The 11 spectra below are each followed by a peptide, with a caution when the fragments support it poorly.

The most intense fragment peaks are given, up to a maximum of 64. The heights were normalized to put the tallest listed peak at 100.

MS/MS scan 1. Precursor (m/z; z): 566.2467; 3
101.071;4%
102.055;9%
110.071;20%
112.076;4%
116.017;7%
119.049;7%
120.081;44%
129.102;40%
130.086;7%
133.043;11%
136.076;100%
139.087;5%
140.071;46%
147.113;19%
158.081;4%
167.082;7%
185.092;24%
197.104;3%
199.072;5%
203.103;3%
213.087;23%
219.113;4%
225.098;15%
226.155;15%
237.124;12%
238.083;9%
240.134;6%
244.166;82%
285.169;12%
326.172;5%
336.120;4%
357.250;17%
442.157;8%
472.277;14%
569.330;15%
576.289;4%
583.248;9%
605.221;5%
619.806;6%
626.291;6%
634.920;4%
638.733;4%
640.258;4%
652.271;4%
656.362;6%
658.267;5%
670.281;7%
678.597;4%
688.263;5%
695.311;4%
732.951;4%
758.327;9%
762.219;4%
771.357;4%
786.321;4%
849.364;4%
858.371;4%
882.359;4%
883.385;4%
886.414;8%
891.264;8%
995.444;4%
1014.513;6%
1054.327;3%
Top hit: unidentified

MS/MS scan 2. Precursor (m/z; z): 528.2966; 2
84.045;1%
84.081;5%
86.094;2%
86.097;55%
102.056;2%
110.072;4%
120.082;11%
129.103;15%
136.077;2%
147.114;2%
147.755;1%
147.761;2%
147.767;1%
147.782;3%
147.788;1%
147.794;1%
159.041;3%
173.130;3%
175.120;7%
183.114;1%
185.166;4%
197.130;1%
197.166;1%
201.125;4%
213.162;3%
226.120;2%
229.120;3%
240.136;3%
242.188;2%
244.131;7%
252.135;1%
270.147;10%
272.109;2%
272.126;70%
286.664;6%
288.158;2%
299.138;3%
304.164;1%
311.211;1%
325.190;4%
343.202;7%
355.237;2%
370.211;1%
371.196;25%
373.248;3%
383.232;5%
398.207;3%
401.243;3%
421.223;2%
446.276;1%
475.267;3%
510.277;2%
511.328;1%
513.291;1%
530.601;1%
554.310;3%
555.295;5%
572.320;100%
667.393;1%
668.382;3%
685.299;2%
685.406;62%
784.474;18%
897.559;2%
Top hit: no reliable match

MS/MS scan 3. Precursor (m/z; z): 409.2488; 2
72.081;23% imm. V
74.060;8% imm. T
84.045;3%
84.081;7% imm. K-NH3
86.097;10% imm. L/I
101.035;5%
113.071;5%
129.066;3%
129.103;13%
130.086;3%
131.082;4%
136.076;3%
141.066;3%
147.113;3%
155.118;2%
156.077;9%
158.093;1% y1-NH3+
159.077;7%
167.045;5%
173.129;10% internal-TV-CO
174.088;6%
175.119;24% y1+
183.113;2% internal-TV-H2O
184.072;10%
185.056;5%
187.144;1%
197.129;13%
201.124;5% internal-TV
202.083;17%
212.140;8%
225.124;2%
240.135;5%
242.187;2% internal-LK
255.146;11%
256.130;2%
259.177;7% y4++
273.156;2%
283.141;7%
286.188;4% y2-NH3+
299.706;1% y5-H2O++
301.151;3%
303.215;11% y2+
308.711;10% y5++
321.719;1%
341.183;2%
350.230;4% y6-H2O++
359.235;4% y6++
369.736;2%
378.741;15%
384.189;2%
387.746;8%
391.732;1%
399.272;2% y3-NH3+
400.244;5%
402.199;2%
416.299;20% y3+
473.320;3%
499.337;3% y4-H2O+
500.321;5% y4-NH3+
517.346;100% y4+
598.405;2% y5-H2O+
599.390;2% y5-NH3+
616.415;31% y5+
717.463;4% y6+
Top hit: [Acetyl]-GTVTLKR with an M+1 precursor [90%]
PTMs: acetylation on the N-terminus; Molecular formula: C35H65N11O11; Share of listed intensity explained: 60%; Cleavages seen: 6 of 6; Protein's organism: Borreliella burgdorferi; Stretches of unproven order: none

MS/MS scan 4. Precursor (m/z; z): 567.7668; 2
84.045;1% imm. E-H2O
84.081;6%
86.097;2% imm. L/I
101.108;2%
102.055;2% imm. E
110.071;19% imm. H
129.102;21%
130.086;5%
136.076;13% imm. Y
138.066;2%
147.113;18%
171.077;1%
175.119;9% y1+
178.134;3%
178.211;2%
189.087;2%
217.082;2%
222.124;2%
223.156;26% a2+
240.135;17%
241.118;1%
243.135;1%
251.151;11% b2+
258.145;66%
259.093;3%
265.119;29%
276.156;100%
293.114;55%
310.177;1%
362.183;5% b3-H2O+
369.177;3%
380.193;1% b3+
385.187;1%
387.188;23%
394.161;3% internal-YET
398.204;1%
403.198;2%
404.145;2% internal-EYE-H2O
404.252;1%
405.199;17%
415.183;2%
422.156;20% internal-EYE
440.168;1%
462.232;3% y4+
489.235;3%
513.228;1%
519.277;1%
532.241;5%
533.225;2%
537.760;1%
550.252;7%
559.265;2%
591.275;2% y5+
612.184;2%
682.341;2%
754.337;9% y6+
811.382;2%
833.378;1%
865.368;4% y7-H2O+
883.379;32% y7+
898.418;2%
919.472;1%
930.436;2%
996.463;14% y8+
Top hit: HIEYETAN[Deamidated]R with an M+1 precursor [99%]
PTMs: deamidation on N8; Molecular formula: C48H72N14O18; Share of listed intensity explained: 29%; Cleavages seen: 6 of 8; Stretches of unproven order: T6-N8

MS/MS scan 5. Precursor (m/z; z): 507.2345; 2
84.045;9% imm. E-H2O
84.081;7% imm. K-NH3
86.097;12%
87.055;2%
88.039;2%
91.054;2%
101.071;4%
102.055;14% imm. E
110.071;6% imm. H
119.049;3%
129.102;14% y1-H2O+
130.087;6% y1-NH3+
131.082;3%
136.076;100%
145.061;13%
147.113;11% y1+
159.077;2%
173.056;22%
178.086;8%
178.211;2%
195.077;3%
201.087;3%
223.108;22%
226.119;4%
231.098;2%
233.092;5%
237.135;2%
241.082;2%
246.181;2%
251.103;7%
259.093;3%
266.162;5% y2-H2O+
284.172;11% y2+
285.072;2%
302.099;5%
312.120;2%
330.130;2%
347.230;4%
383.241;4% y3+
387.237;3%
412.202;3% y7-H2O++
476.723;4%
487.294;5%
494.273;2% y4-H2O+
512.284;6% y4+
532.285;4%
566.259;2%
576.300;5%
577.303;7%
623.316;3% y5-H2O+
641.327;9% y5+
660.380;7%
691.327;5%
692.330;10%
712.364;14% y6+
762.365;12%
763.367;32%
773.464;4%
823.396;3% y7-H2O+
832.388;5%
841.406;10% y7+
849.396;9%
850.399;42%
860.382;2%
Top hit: [Acetyl]-EEAEEVHK with an M+1 precursor [99%]
PTMs: acetylation on the N-terminus; Molecular formula: C42H65N11O18; Share of listed intensity explained: 25%; Cleavages seen: 7 of 7; Stretches of unproven order: none

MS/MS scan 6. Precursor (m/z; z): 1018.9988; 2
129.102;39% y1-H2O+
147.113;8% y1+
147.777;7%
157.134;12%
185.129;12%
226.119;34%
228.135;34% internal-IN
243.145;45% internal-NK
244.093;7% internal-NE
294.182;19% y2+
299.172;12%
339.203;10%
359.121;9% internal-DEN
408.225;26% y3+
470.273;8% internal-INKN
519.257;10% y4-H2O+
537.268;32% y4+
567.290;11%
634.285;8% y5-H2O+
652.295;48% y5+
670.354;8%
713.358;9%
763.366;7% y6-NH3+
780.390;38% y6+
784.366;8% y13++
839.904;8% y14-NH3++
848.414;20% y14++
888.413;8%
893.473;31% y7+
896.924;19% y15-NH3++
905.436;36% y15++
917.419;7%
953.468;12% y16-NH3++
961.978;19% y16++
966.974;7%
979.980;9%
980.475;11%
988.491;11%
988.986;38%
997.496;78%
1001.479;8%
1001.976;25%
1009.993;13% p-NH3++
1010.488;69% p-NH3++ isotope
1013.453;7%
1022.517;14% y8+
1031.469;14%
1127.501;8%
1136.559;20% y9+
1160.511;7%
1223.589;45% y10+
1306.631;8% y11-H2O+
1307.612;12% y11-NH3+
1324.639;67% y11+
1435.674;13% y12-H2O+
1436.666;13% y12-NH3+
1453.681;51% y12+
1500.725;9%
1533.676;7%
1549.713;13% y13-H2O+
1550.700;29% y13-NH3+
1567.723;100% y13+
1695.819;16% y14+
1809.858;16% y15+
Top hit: [Acetyl]-AINKNETSNELKDENFK with an M+1 precursor [85%] / [Acetyl]-AIN[Deamidated]KNETSNELKDENFK [5%]
PTMs: acetylation on the N-terminus; Molecular formula: C86H138N24O33; Share of listed intensity explained: 73%; Cleavages seen: 16 of 16; Stretches of unproven order: none

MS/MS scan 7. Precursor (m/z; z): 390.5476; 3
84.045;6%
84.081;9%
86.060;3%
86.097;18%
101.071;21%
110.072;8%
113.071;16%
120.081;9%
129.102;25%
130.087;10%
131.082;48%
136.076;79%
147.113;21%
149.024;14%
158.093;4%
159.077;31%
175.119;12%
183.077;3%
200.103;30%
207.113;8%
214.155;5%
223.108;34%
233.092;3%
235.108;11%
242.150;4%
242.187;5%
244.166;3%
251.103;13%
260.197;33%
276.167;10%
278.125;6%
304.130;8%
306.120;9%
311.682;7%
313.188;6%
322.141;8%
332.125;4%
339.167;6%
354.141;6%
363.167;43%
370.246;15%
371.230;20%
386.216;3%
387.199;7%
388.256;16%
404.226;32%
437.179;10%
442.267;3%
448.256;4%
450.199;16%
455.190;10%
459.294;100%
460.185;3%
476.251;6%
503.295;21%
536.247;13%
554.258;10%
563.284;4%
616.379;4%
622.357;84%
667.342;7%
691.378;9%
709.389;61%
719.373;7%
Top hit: unassigned

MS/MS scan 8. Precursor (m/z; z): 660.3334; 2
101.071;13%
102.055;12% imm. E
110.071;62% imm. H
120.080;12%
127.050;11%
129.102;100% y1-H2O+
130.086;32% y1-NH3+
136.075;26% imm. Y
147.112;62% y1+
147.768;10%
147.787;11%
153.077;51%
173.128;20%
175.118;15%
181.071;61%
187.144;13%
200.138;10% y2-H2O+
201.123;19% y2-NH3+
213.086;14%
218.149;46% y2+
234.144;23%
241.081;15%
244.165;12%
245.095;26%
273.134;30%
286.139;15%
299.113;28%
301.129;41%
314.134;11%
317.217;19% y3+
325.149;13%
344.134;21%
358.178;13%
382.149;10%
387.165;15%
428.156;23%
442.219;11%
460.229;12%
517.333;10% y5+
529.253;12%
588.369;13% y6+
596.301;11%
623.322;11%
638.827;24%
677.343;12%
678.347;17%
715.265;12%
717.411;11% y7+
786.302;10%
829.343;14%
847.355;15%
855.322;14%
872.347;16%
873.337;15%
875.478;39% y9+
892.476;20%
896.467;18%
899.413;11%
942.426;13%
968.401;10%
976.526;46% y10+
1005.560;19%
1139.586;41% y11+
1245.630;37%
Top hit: [Acetyl]-HYTSAEASIVAK with an M+1 precursor [90%]
PTMs: acetylation on the N-terminus; Molecular formula: C58H91N15O20; Share of listed intensity explained: 39%; Cleavages seen: 9 of 11; Stretches of unproven order: S4-A5, S8-I9

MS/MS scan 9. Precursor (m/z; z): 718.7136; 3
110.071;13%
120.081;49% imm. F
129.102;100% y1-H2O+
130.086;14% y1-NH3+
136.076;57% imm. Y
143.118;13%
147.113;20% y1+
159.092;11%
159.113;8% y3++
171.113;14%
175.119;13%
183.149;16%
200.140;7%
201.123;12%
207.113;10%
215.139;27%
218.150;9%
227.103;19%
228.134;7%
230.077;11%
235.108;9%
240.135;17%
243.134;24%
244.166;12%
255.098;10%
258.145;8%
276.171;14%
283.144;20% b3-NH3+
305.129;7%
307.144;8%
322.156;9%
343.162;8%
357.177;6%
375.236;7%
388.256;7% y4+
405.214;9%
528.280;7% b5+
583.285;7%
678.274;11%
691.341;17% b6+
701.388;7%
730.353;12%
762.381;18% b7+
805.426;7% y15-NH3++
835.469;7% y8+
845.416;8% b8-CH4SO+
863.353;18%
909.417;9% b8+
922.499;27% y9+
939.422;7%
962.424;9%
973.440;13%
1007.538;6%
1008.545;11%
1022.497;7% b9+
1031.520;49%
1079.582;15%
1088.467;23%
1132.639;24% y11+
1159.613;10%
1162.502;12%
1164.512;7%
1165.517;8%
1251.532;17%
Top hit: NGKDLYAM[Oxidation]LPISFTQAALGK [99%]
PTMs: oxidation on M8; Molecular formula: C97H156N24O29S; Share of listed intensity explained: 41%; Cleavages seen: 10 of 19; Stretches of unproven order: N1-L5, P10-I11, F13-A16, L18-G19

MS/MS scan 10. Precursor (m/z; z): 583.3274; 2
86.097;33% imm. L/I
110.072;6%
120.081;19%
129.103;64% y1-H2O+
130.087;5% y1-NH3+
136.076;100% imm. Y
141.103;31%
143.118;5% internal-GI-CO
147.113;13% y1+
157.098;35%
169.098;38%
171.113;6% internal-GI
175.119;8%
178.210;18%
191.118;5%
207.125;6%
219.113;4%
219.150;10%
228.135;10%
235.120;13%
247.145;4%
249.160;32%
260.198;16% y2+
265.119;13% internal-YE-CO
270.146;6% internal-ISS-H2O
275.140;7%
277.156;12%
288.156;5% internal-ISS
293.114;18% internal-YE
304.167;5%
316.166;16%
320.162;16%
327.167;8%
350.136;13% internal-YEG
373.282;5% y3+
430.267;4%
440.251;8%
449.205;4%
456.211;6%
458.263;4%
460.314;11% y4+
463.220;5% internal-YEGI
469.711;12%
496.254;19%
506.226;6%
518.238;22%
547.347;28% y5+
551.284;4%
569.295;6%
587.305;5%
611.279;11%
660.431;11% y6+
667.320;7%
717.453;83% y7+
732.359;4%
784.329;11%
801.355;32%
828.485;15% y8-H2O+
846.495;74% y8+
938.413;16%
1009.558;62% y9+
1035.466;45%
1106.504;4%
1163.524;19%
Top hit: [Acetyl]-LYEGISSIIK with an M+1 precursor [90%]
PTMs: acetylation on the N-terminus; Molecular formula: C54H89N11O17; Share of listed intensity explained: 52%; Cleavages seen: 9 of 9; Stretches of unproven order: none

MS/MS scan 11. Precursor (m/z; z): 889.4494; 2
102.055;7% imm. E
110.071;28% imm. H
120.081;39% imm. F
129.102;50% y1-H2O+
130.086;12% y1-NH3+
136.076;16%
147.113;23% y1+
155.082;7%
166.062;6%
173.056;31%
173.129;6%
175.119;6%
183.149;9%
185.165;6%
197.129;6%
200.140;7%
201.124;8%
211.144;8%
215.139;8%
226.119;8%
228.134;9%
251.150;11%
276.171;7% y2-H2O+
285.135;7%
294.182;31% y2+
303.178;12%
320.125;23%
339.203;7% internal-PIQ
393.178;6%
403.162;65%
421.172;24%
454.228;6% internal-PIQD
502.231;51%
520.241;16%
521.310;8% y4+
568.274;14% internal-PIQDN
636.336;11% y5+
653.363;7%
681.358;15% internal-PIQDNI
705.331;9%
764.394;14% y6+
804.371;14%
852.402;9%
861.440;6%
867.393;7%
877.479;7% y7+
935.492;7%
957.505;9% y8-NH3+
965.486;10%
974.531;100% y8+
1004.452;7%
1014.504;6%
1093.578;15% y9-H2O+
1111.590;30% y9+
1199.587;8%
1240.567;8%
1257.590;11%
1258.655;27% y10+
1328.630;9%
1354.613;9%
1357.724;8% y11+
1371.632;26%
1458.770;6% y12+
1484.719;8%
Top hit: [Acetyl]-EFTVFHPIQDNIFK with an M+1 precursor [99%]
PTMs: acetylation on the N-terminus; Molecular formula: C85H121N19O23; Share of listed intensity explained: 48%; Cleavages seen: 11 of 13; Stretches of unproven order: E1-F2, N11-I12

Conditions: The sample was obtained from Borreliella burgdorferi. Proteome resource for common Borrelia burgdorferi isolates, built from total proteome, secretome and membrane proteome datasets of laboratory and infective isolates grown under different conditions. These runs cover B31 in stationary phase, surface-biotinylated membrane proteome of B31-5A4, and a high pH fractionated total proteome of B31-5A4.